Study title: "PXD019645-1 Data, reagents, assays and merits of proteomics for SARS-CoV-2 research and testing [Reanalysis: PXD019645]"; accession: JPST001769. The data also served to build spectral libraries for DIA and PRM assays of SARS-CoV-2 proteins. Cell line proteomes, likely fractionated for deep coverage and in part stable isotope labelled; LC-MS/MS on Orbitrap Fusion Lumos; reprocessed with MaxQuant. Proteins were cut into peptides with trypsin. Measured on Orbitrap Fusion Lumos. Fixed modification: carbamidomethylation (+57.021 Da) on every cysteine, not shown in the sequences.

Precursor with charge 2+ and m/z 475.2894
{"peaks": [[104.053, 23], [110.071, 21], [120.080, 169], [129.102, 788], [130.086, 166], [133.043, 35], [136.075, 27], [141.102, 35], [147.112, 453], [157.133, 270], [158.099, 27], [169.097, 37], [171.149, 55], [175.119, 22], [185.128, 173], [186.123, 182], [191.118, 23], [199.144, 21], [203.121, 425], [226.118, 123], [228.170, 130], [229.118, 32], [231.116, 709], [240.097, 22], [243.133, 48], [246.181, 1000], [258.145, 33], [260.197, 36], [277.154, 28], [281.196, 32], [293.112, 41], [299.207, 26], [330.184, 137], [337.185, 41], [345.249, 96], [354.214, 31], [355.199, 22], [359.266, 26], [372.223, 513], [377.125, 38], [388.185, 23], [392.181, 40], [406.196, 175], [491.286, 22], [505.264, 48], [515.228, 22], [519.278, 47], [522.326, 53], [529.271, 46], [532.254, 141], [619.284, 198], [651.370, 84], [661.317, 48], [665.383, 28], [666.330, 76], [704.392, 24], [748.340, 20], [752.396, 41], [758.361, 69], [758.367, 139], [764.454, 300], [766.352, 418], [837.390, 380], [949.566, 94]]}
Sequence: GKLEYLVK
Certainty: near certain
Lower-ranked matches: none in contention
Monoisotopic mass: 948.5644 Da
Precursor mass error: -0.2 ppm
Cleavages seen: 6 of 7
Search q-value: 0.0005
Neutral mass: 948.564 Da
Fragment annotation: 246.181 y2; 129.102 y1-18; 147.112 y1; 764.454 y6; 186.123 b2; 406.196 internal LEY; 130.086 y1-17; 228.170 y2-18; 949.566 prec; 651.370 y5; 522.326 y4; 505.264 internal EYLV; 519.278 internal LEYL; 169.097 b2-17; 281.196 b3-18; 136.075 immonium Y; 359.266 y3; 299.207 b3; 704.392 b6; 388.185 internal LEY-18